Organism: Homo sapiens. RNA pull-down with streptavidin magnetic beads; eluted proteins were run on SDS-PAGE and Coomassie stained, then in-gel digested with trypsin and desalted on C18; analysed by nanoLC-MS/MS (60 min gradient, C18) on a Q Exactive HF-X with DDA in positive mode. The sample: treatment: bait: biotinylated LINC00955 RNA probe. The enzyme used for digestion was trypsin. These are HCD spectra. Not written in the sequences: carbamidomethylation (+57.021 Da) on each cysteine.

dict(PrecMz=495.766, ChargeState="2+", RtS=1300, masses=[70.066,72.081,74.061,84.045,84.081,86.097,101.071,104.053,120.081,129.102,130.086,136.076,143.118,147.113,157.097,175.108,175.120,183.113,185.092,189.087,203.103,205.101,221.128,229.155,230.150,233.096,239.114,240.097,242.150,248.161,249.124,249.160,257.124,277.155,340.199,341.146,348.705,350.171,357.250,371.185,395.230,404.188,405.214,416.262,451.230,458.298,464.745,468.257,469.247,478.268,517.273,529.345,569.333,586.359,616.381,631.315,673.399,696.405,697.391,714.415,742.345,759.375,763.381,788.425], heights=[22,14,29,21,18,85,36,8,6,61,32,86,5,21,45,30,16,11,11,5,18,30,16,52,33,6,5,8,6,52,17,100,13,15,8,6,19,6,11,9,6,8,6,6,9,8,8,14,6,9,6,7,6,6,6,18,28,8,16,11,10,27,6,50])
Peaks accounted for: 175.120 [y1], 416.262 [y3], 529.345 [y4], 616.381 [y5], 673.399 [y6], 788.425 [y7], 203.103 [b2], 185.092 [b2-H2O], 74.061 [a1], 175.108 [a2], 84.045 [Imm-Q-NH3], 86.097 [Imm-L/I], 101.071 [Imm-Q]
Assignment: TTDGSLQIR
ID confidence: 0.99
Mods: none
Share of listed intensity explained: 27%
Cleavages seen: 6 of 8
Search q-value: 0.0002
From protein: Fragile X messenger ribonucleoprotein 1 (FMR1, Q06787)
Residues: 573-581
Observed mass: 989.517 Da
Stretches of unproven order: Q7-I8